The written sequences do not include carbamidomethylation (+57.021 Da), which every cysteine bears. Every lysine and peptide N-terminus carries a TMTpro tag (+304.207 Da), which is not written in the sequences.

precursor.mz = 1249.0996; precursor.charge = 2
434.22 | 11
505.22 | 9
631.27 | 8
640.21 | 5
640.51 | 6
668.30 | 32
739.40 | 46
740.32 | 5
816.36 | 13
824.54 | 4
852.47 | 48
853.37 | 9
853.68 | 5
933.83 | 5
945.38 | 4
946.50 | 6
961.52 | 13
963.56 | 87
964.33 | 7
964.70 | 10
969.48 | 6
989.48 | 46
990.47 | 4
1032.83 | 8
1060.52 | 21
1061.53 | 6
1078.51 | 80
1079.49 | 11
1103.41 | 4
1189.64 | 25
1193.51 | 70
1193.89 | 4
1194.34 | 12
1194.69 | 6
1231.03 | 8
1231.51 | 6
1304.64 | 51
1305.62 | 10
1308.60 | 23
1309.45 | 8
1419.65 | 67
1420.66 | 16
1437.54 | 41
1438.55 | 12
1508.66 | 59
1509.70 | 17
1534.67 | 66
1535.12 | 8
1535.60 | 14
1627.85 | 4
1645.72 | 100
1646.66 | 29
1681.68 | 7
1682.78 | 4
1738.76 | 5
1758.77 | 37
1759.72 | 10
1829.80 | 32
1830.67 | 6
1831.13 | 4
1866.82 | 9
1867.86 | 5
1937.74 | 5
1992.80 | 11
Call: EAYALHAEDDDFGQAGTQVR
Assignment confidence: almost certain
Modified residues: only the fixed ones
Chemical formula: C101[13C]7H162N28[15N]2O38
Precursor error: +0.2 ppm
Intensity explained: 92%
Matched peaks:
  631.27 y6
  816.36 y8 +GQ
  963.56 y9 +F
  1078.51 y10 +D
  1193.51 y11 +D
  1308.60 y12 +D
  1437.54 y13 +E
  1508.66 y14 +A
  1645.72 y15 +H
  1758.77 y16 +L
  1829.80 y17 +A
  1992.80 y18 +Y
  1032.83 y19(2+) +A
  434.22 b1 +E
  505.22 b2 +A
  668.30 b3 +Y
  739.40 b4 +A
  852.47 b5 +L
  989.48 b6 +H
  1060.52 b7 +A
  1189.64 b8 +E
  1304.64 b9 +D
  1419.65 b10 +D
  1534.67 b11 +D
  1681.68 b12 +F
  1738.76 b13 +G
  1866.82 b14 +Q
  933.83 b14(2+)
  1937.74 b15 +A
  969.48 b15(2+)
  945.38 y9-H2O
  946.50 y9-NH3
  640.21 a3
  824.54 a5
  961.52 a6
  740.32 b4+i
  853.37 b5+i
  990.47 b6+i
  1079.49 y10+i
  1305.62 b9+i
  1309.45 y12+i
  1420.66 b10+i
  1438.55 y13+i
  1509.70 y14+i
  1646.66 y15+i
  1682.78 b12+i
  1759.72 y16+i
  1830.67 y17+i
  1867.86 b14+i

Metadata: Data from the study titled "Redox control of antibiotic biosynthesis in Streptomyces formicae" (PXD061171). The sample originates from Streptomyces formicae. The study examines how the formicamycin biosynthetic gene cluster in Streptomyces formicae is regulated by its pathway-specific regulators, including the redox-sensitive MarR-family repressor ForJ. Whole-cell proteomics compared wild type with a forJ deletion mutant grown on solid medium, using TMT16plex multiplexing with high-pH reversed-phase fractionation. Sample details: material: whole-cell biomass; medium: SFM agar; time: 5 days growth. Digestion was done with trypsin. Tandem mass spectra were obtained on Orbitrap Eclipse by means of CID fragmentation. MS2 resolution: low (0.5 m/z tolerance).